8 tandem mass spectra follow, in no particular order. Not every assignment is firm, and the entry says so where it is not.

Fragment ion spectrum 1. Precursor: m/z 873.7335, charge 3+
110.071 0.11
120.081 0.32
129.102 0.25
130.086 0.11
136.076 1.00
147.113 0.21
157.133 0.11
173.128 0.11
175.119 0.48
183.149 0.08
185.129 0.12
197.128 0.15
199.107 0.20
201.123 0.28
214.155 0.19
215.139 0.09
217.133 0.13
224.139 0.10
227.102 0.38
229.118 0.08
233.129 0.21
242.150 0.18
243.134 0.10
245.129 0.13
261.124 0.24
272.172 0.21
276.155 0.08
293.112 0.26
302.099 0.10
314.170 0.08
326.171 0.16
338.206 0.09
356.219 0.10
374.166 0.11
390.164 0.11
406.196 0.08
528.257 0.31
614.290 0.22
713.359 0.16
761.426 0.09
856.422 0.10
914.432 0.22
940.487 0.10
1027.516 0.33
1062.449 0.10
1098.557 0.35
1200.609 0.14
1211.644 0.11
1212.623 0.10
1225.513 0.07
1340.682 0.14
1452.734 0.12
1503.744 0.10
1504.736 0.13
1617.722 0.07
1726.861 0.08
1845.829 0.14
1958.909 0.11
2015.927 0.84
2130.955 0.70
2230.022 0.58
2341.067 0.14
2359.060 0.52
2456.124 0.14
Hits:
  YPEVDGLEVSRDETDAVTDW[Trp->Kynurenin]YR [0.85]
  something else [0.15]
What each peak is: {"136.08": "Y immonium", "2015.93": "y17", "2130.96": "y18", "2230.02": "y19", "2359.06": "y20", "175.12": "y1", "227.10": "int(PE)", "528.26": "y3", "201.12": "int(VT)", "261.12": "b2", "914.43": "y7", "233.13": "a2", "199.11": "int(PE-CO)", "326.17": "int(PEV)", "2456.12": "y21", "1845.83": "y15", "2341.07": "y20-H2O", "1958.91": "y16", "173.13": "int(VT-CO)", "390.16": "b3", "243.13": "int(LE)", "215.14": "int(LE-CO)", "229.12": "int(EV)", "1617.72": "y13"}

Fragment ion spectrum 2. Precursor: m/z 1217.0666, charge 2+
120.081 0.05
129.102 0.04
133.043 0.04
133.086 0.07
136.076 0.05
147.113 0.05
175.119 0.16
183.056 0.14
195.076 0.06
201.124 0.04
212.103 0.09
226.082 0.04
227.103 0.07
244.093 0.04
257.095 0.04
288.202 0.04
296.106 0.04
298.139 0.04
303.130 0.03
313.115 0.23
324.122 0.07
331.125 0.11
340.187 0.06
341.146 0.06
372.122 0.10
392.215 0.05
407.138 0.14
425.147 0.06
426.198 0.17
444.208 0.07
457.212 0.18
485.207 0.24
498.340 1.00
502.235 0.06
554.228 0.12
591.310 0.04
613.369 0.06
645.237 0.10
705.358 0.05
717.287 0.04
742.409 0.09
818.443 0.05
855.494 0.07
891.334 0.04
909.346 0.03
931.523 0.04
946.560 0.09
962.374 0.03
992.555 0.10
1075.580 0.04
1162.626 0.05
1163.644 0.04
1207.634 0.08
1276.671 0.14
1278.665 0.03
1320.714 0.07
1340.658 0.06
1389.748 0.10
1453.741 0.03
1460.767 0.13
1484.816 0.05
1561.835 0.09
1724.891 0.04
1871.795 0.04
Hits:
  C[Pyro-carbamidomethyl]IDIC[Carbamidomethyl]YTALNSM[Oxidation]HIEDPILR [0.75]
  something else [0.25]
What each peak is: {"498.34": "y4", "485.21": "b4", "457.21": "a4", "175.12": "y1", "407.14": "int(C[Carbamidomethyl]YT-H2O)", "1276.67": "y11-CH4SO", "1389.75": "y12-CH4SO", "992.56": "y8", "645.24": "b5", "372.12": "b3", "742.41": "y6", "1561.84": "y14-CH4SO", "855.49": "y7", "613.37": "y5", "425.15": "int(C[Carbamidomethyl]YT)", "1340.66": "y11", "502.24": "int(IDIC[Carbamidomethyl])", "1162.63": "y10-CH4SO", "136.08": "Y immonium", "1871.80": "b16-CH4SO", "288.20": "y2", "133.04": "C(cam) immonium", "1724.89": "y15-CH4SO", "257.10": "b2", "891.33": "b7-H2O", "962.37": "b8-H2O", "1453.74": "y12", "909.35": "b7"}

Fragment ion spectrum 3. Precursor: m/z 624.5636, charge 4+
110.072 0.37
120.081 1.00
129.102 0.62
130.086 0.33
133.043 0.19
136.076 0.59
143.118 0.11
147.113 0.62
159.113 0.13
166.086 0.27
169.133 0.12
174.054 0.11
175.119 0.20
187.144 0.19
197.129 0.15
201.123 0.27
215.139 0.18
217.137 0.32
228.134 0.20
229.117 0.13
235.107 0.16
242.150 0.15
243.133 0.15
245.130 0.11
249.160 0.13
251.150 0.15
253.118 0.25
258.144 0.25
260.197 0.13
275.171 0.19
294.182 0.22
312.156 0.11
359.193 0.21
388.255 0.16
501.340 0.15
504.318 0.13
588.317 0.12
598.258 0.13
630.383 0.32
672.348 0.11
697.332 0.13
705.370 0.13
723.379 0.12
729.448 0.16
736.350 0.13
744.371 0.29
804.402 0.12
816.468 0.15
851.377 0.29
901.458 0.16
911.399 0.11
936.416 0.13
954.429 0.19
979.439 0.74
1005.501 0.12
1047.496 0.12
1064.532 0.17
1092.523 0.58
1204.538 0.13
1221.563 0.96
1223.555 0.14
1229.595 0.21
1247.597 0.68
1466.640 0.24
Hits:
  FSQHHVDQLEMNVNSVELLQK [0.99]
What each peak is: {"120.08": "F immonium", "1221.56": "b10", "979.44": "b8", "147.11": "y1", "129.10": "y1-H2O", "1092.52": "b9", "110.07": "H immonium", "130.09": "y1-NH3", "630.38": "y5", "851.38": "b7", "201.12": "int(VE-CO)", "258.14": "y2-NH3", "1466.64": "b12", "275.17": "y2", "215.14": "int(LE-CO)", "1064.53": "a9", "388.26": "y3", "729.45": "y6", "235.11": "b2", "243.13": "int(LE)", "242.15": "int(QL)", "501.34": "y4", "229.12": "int(VE)", "736.35": "b6", "1204.54": "b10-NH3"}

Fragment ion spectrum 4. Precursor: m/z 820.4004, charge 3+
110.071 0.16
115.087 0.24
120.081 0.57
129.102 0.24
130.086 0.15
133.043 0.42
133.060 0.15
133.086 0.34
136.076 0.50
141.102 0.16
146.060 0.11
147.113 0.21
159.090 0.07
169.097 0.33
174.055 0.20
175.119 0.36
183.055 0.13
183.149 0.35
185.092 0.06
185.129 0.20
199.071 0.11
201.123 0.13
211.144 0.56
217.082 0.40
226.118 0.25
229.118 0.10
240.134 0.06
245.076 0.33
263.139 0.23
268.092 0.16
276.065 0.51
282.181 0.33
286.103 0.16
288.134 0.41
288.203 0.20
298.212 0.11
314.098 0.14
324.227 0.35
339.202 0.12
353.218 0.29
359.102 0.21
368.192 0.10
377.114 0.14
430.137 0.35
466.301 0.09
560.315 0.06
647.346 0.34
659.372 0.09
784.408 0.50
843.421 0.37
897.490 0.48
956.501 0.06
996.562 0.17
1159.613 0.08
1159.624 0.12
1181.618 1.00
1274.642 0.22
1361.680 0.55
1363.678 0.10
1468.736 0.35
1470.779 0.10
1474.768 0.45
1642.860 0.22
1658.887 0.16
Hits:
  N[Deamidated]EC[Carbamidomethyl]DPALALLSDYVLHSSANLR [0.90]
What each peak is: {"1361.68": "y12", "784.41": "y7", "136.08": "Y immonium", "897.49": "y8", "1474.77": "y13", "133.04": "C(cam) immonium", "217.08": "a2", "175.12": "y1", "647.35": "y6", "245.08": "b2", "282.18": "int(PAL)", "353.22": "int(PALA)", "1274.64": "y11", "288.20": "y2", "996.56": "y9", "1658.89": "y15", "110.07": "H immonium", "377.11": "a3", "1159.62": "y10", "298.21": "int(LAL)", "466.30": "int(PALAL)", "560.32": "y5"}

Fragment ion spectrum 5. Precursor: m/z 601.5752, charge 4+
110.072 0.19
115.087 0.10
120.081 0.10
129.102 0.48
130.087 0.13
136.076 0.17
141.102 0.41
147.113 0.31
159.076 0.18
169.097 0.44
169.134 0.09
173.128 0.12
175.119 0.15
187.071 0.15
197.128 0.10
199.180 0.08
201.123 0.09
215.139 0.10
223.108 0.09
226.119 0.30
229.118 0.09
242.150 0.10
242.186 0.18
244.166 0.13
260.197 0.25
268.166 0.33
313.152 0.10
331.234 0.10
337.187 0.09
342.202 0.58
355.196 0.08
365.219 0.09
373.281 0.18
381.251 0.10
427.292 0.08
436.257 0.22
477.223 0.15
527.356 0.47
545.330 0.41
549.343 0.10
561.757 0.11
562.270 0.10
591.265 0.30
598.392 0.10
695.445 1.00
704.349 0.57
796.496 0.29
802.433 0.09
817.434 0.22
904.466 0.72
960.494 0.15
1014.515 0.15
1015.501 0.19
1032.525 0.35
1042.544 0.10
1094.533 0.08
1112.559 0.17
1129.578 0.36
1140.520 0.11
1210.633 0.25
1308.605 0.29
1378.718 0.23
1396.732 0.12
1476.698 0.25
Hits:
  IKS[Phospho]PSHHSVSPAVSITPAPVAIK [0.50]
  IKSPSHHSVS[Phospho]PAVSITPAPVAIK [0.20]
  IKSPSHHS[Phospho]VSPAVSITPAPVAIK [0.15]
  IKSPS[Phospho]HHSVSPAVSITPAPVAIK [0.10]
Too few site-determining ions to place the modification firmly.
What each peak is, taking the likeliest candidate: {"695.45": "y7", "704.35": "b13++", "129.10": "y1-H2O", "527.36": "y5", "268.17": "int(PAV)", "147.11": "y1", "1308.61": "b12", "796.50": "y8", "260.20": "y2", "1210.63": "b12-H3PO4", "1476.70": "b14-H2O", "436.26": "int(PAPVA)", "110.07": "H immonium", "242.19": "b2", "130.09": "y1-NH3", "1396.73": "b14-H3PO4", "1140.52": "b10", "561.76": "b10-H2O++", "1042.54": "b10-H3PO4", "331.23": "y3", "549.34": "int(PAPVAI)", "381.25": "int(PVAI)", "598.39": "y6", "365.22": "int(PAPV)", "355.20": "int(VSPA)"}

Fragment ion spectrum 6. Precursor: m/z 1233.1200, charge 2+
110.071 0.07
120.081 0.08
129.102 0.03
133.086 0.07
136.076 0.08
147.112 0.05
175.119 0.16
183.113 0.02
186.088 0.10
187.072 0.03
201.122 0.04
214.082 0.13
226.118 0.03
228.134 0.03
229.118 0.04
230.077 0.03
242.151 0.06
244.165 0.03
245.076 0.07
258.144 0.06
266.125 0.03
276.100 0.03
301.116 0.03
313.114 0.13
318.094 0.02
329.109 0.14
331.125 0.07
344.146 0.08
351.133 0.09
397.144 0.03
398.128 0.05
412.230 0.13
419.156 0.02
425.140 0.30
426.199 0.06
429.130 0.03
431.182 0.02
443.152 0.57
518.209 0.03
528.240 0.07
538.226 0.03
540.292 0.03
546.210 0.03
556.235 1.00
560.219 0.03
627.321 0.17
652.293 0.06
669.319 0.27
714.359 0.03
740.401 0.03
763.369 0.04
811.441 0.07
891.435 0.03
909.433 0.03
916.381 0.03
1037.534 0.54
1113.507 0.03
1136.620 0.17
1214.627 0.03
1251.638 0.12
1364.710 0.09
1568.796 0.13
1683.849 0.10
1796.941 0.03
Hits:
  [Formyl]-NADNLLLDGFLDVPEALSQHQK [0.90]
What each peak is: {"556.24": "b5", "443.15": "b4", "1037.53": "y9", "425.14": "b4-H2O", "669.32": "b6", "1136.62": "y10", "627.32": "y5", "329.11": "b3", "412.23": "y3", "214.08": "b2", "1568.80": "y14", "1251.64": "y11", "1683.85": "y15", "186.09": "a2", "1364.71": "y12", "120.08": "F immonium", "110.07": "H immonium", "528.24": "a5", "811.44": "y7", "258.14": "y2-NH3", "652.29": "b6-NH3", "147.11": "y1", "229.12": "int(LD)", "201.12": "int(LS)", "129.10": "y1-H2O", "266.13": "int(QH)", "740.40": "y6", "1796.94": "y16", "187.07": "int(AD)", "228.13": "int(NL)", "301.12": "a3", "230.08": "int(DN)", "538.23": "b5-H2O", "540.29": "y4", "183.11": "int(LS-H2O)"}

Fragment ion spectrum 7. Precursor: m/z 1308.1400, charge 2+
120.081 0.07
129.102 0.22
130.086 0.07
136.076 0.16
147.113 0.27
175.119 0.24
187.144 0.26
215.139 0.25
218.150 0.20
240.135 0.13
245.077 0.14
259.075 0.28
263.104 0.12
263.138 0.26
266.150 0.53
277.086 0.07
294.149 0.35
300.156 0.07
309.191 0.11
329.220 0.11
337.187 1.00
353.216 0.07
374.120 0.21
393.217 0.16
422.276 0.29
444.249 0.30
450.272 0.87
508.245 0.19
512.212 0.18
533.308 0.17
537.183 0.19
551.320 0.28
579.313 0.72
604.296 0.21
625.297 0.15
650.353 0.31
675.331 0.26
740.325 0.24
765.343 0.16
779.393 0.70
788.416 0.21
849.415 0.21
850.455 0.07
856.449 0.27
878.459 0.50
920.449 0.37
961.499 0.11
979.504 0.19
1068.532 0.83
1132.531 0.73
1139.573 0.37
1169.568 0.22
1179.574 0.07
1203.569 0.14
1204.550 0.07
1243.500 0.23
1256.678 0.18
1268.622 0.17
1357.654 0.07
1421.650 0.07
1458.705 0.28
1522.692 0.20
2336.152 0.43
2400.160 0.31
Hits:
  TLPPAAIEAEVTSMAPDAGGNIDVM[Oxidation]K picked at isotope +1 [0.90]
What each peak is: {"337.19": "int(PPAA)", "450.27": "int(PPAAI)", "1068.53": "y11-CH4SO", "1132.53": "y11", "579.31": "int(PPAAIE)", "266.15": "int(PPA)", "2336.15": "y24-CH4SO", "920.45": "y9", "1139.57": "y12-CH4SO", "294.15": "y2", "2400.16": "y24", "444.25": "y4-CH4SO", "551.32": "b6", "856.45": "y9-CH4SO", "147.11": "y1", "187.14": "a2", "215.14": "b2", "129.10": "y1-H2O", "604.30": "y5-NH3", "849.42": "y8", "1522.69": "y15", "508.25": "y4", "512.21": "int(PDAGGN)", "533.31": "b6-H2O", "393.22": "y3", "1203.57": "y12", "240.14": "int(PAA)", "329.22": "y3-CH4SO", "1421.65": "y14", "130.09": "y1-NH3", "300.16": "int(AEV)"}

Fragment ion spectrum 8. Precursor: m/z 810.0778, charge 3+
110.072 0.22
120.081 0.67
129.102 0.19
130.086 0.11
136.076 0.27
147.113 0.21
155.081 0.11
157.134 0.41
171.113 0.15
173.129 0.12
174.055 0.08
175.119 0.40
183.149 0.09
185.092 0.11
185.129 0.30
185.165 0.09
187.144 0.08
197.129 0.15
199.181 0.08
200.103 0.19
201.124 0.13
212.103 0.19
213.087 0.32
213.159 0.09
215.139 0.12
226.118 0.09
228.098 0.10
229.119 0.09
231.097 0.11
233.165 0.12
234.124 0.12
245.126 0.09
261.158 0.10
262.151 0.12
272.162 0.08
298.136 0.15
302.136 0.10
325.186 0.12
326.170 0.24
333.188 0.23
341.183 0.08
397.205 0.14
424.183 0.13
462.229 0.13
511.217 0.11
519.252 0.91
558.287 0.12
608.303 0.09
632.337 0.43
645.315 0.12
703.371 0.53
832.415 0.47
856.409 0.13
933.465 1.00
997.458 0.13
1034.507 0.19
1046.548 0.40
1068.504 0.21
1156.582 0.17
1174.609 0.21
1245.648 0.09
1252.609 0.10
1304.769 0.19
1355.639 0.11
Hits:
  AISSAQSPNPDLAQLTEAIGEASR picked at isotope +2 [0.99]
What each peak is: {"933.47": "y9", "519.25": "y5", "703.37": "y7", "832.42": "y8", "632.34": "y6", "157.13": "a2", "175.12": "y1", "1046.55": "y10", "213.09": "int(PD)", "185.13": "b2", "326.17": "int(PDL)", "333.19": "y3", "1174.61": "y11", "1068.50": "b11", "212.10": "int(PN)", "1034.51": "y20++", "200.10": "int(AQ)", "1156.58": "y11-H2O", "171.11": "int(IG)", "197.13": "int(LT-H2O)", "397.21": "int(PDLA)", "856.41": "b9", "424.18": "int(PNPD)", "462.23": "y4", "201.12": "int(IS)", "215.14": "int(LT)", "645.32": "b7", "173.13": "int(IS-CO)", "558.29": "b6", "262.15": "y2", "231.10": "int(TE)", "185.09": "int(SP)", "302.14": "int(TEA)", "1252.61": "b13", "229.12": "int(DL)", "1245.65": "y12", "608.30": "int(PNPDLA)", "245.13": "y2-NH3", "272.16": "b3", "187.14": "int(LT-CO)", "341.18": "b4-H2O"}

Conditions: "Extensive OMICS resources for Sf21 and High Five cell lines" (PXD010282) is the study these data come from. Organisms in this study: Spodoptera frugiperda and Trichoplusia ni. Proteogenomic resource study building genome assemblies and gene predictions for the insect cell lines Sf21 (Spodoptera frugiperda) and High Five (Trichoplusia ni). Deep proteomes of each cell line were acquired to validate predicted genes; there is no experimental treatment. The protease used was trypsin. These are deconvoluted peaks, so an ion of higher charge, the precursor included, can appear at its 1+ m/z.